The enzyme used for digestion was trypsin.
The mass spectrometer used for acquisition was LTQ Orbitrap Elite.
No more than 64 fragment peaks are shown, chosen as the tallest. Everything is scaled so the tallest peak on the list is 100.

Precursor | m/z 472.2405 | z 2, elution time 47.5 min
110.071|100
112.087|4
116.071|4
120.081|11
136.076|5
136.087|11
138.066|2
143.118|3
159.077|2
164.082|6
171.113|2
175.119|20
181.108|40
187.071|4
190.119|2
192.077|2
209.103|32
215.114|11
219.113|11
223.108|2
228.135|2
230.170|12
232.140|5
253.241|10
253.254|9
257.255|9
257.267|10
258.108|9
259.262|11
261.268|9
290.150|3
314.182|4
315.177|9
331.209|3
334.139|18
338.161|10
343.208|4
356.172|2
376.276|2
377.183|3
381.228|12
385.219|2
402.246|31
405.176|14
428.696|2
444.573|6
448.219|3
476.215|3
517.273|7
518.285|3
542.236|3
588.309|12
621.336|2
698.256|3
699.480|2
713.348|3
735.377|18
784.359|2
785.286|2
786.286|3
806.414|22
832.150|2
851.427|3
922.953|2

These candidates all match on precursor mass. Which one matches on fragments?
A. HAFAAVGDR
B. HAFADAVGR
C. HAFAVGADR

B - HAFADAVGR.

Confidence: 0.99
Peak labels: 110.07 imm H | 112.09 imm R-NH3 | 120.08 imm F | 143.12 AV-CO internal | 159.08 AD-CO internal | 171.11 AV internal | 175.12 y1+ | 181.11 a2+ | 187.07 AD internal | 209.10 b2+ | 215.11 y2-NH3+ | 219.11 AF internal | 228.14 AVG internal | 232.14 y2+ | 258.11 ADA internal | 290.15 AFA internal | 314.18 y3-NH3+ | 331.21 y3+ | 334.14 FAD internal | 338.16 b3-H2O+ | 356.17 b3+ | 385.22 y4-NH3+ | 402.25 y4+ | 405.18 AFAD internal | 517.27 y5+ | 542.24 b5+ | 588.31 y6+ | 735.38 y7+ | 806.41 y8+